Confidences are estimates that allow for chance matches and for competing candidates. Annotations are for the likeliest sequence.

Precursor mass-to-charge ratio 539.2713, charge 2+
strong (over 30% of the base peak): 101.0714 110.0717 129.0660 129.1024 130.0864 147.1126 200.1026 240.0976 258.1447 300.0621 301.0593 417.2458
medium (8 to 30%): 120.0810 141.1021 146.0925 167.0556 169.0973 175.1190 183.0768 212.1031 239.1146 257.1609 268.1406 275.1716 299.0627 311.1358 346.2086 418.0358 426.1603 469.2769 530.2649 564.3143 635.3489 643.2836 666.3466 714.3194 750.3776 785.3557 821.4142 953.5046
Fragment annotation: [(147.1126, "y1"), (275.1716, "y2"), (346.2086, "y3"), (417.2458, "y4"), (564.3143, "y5"), (635.3489, "y6"), (750.3776, "y7"), (821.4142, "y8"), (129.1024, "y1-H2O"), (130.0864, "y1-NH3"), (257.1609, "y2-H2O"), (258.1447, "y2-NH3"), (239.1146, "b2-H2O"), (240.0976, "b2-NH3"), (311.1358, "b3-NH3"), (426.1603, "b4-NH3"), (643.2836, "b6-H2O"), (714.3194, "b7-H2O"), (785.3557, "b8-H2O"), (101.0714, "a1"), (530.2649, "precursor-H2O^2"), (200.1026, "internal QA"), (120.0810, "imm(F)")]
Possible sequences:
  QQADAFAAQK (99%)
Formula: C46H72N14O16 | Monoisotopic mass: 1076.5251 Da | Precursor error: +2.8 ppm | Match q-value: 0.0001 | Source protein: Trichohyalin-plectin-homology domain-containing protein (CHLRE_14g629200v5, A8IUX7) | Position in protein: 458-467 | Precursor neutral mass: 1076.528 Da | Residues whose order the peaks leave open: none

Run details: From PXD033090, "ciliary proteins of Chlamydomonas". The sample was obtained from Chlamydomonas reinhardtii. Conditions of this sample: strain: 21gr (CC-1690, mt+); genotype: wild type; material: cilia. The protease here was trypsin. Recorded with HCD fragmentation (instrument: Q Exactive HF).